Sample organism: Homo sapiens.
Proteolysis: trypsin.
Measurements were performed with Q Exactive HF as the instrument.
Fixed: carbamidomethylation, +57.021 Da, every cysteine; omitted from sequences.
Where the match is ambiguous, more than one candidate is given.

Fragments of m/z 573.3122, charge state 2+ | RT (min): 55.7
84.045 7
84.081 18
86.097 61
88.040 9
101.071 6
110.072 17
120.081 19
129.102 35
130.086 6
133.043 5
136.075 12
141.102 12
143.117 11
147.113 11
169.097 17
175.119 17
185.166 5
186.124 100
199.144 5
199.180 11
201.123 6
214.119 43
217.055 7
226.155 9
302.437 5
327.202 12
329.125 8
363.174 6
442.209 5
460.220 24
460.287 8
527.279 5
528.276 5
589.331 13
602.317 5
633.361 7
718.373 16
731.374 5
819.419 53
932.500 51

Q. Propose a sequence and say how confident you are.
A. NVLTEESVVR
Assignment confidence: 0.99

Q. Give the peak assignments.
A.
84.045  imm. E-18
86.097  imm. L/I
175.119  y1
186.124  a2
199.144  internal VV
214.119  b2
327.202  b3
460.287  y4
589.331  y5
718.373  y6
819.419  y7
932.500  y8

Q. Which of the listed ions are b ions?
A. b2 and b3.

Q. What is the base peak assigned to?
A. m/z 186.124, ion a2, the first 2 residues (NV), charge 1+, minus CO.